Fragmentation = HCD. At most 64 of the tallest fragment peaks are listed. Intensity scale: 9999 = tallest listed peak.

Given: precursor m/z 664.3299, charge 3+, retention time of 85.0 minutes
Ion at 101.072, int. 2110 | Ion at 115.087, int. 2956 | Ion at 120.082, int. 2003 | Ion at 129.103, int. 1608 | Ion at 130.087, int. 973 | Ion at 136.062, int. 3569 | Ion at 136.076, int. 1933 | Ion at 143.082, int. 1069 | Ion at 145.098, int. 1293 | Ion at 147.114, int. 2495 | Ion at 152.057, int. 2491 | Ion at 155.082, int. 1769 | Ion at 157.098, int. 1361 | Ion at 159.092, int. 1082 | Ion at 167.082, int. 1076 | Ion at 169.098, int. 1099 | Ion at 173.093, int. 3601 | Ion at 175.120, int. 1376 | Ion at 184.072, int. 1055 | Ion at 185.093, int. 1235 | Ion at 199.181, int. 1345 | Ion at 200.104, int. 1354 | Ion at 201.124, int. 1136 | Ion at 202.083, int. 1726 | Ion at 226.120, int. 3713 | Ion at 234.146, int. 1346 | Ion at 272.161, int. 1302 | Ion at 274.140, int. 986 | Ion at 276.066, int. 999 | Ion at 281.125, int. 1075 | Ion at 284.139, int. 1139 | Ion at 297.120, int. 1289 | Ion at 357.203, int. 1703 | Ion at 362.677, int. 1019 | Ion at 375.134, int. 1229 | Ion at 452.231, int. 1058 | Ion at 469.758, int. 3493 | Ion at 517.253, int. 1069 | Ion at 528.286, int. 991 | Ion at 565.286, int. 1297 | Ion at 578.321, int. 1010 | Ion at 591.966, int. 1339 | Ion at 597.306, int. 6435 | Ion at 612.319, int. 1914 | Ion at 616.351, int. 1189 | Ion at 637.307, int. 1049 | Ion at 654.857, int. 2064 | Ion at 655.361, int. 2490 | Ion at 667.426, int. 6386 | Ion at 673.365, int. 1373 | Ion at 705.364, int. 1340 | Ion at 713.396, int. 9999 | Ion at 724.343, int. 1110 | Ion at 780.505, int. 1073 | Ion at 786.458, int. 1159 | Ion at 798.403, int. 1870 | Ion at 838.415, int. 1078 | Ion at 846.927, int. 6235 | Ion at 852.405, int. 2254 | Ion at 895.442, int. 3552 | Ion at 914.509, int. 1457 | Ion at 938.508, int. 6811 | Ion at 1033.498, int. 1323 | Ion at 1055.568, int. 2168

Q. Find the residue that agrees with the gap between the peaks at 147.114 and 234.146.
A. The difference is 87.032, which corresponds to serine (S), residue mass 87.032.

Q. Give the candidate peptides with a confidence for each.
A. GGSPPWAANSQPQPPRESK
Confidence: 0.99

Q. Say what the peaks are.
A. [(147.114, "y1"), (234.146, "y2"), (713.396, "y6"), (357.203, "y6 2+"), (938.508, "y8"), (469.758, "y8 2+"), (705.364, "y13 2+"), (798.403, "y14 2+"), (846.927, "y15 2+"), (597.306, "y16 3+"), (202.083, "b3"), (724.343, "b8"), (129.103, "y1-H2O"), (130.087, "y1-NH3"), (173.093, "y3-H2O 2+"), (838.415, "y15-NH3 2+"), (184.072, "b3-H2O"), (281.125, "b4-H2O"), (452.231, "PPWA internal"), (101.072, "imm. Q"), (159.092, "imm. W")]